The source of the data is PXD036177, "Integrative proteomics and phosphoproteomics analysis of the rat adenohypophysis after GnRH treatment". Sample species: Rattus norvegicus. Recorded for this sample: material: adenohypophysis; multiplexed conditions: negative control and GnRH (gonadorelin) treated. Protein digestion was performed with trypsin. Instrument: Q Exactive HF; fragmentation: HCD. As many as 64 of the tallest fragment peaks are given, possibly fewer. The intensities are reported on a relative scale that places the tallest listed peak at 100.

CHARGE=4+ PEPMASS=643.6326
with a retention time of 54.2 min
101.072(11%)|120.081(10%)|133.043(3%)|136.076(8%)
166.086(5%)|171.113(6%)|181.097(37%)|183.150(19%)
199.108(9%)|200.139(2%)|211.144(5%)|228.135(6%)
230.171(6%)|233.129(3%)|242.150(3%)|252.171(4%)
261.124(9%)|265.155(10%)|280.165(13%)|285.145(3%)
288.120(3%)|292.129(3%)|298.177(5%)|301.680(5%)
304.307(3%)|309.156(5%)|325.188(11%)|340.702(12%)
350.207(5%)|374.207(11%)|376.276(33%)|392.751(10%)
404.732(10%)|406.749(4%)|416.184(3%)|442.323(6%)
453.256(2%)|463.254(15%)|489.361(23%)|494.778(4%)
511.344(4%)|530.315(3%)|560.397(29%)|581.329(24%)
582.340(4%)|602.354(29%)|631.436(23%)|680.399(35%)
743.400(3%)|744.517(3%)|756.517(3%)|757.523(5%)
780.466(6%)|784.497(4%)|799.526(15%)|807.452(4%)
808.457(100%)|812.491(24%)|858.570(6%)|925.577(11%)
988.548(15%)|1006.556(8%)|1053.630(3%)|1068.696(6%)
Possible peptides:
  (tmt)-VLC(cam)PIIQTADYPINLAAIK(tmt) (99%)
Error: +3.9 ppm; Bond coverage: 12 of 18; Precursor neutral mass: 2570.501 Da
Matched peaks: [(101.072, "Q immonium"), (133.043, "C(cam) immonium"), (136.076, "Y immonium"), (230.171, "intact tag"), (288.120, "internal TAD"), (325.188, "internal PIN"), (374.207, "internal YPI"), (376.276, "y1"), (442.323, "b2"), (489.361, "y2"), (560.397, "y3"), (602.354, "b3"), (631.436, "y4"), (744.517, "y5"), (784.497, "a5"), (812.491, "b5"), (858.570, "y6"), (925.577, "b6"), (1053.630, "b7"), (1068.696, "y8")]